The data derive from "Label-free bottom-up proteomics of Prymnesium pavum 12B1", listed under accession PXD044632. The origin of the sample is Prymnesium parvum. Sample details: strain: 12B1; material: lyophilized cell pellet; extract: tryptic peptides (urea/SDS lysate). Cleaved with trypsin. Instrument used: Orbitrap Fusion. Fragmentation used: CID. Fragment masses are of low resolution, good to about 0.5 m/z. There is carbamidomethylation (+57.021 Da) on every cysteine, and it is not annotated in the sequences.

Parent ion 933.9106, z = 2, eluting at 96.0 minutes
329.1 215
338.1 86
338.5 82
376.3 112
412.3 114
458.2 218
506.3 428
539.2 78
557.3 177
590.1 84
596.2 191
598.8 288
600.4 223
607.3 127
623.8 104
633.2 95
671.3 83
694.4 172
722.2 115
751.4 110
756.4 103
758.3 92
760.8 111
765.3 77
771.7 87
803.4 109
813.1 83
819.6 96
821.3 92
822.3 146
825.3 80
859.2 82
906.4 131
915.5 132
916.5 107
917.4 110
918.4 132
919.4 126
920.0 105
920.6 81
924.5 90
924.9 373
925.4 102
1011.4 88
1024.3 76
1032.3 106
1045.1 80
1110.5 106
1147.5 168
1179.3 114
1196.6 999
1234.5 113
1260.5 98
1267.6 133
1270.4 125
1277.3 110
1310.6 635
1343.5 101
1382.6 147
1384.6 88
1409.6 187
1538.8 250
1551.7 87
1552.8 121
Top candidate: IDAASVYDM[+15.9949]YDTPFSR (0.99)
Calculated mass: 1865.8142 Da; Error: -4.0 ppm; Matched intensity: 28%; Bond coverage: 6 of 15; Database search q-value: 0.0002; Protein's organism: Prymnesium parvum
Interpreted peaks: 458.2: b5, 506.3: y4, 539.2: b6-H2O, 557.3: b6, 607.3: y5, 924.9: parent-H2O^2, 1032.3: y8, 1147.5: y9, 1260.5: b11, 1310.6: y10, 1343.5: b12-H2O, 1409.6: y11